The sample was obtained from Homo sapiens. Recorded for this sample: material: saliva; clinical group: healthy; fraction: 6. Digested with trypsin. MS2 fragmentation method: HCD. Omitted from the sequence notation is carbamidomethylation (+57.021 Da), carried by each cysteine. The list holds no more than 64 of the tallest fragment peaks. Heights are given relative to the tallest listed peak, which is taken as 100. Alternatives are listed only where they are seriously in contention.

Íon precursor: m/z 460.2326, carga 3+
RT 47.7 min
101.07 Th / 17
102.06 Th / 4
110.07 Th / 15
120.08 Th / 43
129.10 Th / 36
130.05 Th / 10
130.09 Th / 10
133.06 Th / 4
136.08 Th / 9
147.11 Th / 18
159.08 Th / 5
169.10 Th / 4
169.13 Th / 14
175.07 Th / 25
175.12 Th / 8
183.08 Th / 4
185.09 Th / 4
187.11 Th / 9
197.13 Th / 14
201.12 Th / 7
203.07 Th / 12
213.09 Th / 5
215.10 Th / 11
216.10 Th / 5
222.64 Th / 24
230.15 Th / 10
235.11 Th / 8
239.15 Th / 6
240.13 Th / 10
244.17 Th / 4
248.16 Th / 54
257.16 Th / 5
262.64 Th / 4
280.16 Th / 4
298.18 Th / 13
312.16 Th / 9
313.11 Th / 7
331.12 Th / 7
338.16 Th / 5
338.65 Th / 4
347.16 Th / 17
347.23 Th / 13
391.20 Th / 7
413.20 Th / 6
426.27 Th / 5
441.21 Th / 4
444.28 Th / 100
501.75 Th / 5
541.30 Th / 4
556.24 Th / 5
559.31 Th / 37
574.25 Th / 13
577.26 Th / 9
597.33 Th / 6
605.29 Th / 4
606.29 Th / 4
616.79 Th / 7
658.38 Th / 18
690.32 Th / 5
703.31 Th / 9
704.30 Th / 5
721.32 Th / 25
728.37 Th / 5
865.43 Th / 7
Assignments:
* 101.07 = immonium Q
* 120.08 = immonium F
* 129.10 = y1-H2O
* 130.09 = y1-NH3
* 147.11 = y1
* 169.13 = int(PV-CO)
* 175.07 = a2
* 185.09 = int(DP-CO)
* 187.11 = int(VD-CO)
* 197.13 = int(PV)
* 201.12 = int(VT)
* 203.07 = b2
* 213.09 = int(DP)
* 215.10 = int(VD)
* 216.10 = int(SQ)
* 222.64 = y4++
* 230.15 = y2-H2O
* 248.16 = y2
* 257.16 = int(QK)
* 280.16 = y5++
* 298.18 = int(PVT)
* 312.16 = int(VDP)
* 313.11 = b3-H2O
* 331.12 = b3
* 347.23 = y3
* 391.20 = int(KN(deam)F)
* 413.20 = int(DPVT)
* 426.27 = y4-H2O
* 441.21 = b4-H2O
* 444.28 = y4
* 541.30 = y5-H2O
* 556.24 = b5-H2O
* 559.31 = y5
* 574.25 = b5
* 616.79 = b11++
* 658.38 = y6
* 703.31 = b6-H2O
* 704.30 = b6-NH3
* 721.32 = b6
Top hit: DSQKN(deam)FVDPVTK
P(correct): 98%
Mods: deamidation on N5 | Elemental formula: C60H95N15O22 | Monoisotopic mass: 1377.6776 Da | Share of listed intensity explained: 79% | Cleavages seen: 9 of 11 | From protein: Desmoplakin (DSP, P15924) | Observed mass: 1377.676 Da | Stretches of unproven order: D1-S2, K4-N5